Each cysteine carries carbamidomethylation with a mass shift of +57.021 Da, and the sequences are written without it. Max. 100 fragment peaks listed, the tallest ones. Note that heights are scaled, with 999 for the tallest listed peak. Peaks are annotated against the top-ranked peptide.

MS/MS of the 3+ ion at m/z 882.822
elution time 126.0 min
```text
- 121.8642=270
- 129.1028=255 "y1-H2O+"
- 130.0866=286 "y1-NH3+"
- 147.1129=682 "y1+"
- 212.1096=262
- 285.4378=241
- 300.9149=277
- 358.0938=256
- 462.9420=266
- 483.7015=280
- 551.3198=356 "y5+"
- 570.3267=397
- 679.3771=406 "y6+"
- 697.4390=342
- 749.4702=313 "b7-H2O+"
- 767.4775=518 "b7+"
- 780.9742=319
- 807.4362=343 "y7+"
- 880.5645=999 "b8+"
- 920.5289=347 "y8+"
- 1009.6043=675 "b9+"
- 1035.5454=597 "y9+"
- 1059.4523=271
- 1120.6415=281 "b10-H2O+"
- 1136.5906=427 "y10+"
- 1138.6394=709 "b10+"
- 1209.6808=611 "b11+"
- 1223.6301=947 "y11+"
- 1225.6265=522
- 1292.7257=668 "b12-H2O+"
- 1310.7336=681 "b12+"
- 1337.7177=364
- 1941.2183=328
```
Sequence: EIARLLALEEATLSTDLQQGYALK (90%)
Modified residues: none
Chemical formula: C117H196N30O39
Calculated monoisotopic mass: 2645.4276 Da
Bonds covered: 14 of 23
Observed mass: 2645.444 Da
Order not fixed by the main ion series: E1-A7, G20-L23

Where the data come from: Proteins were subjected to digestion with trypsin. The spectra come from Orbitrap Exploris 480, and fragmentation was by HCD.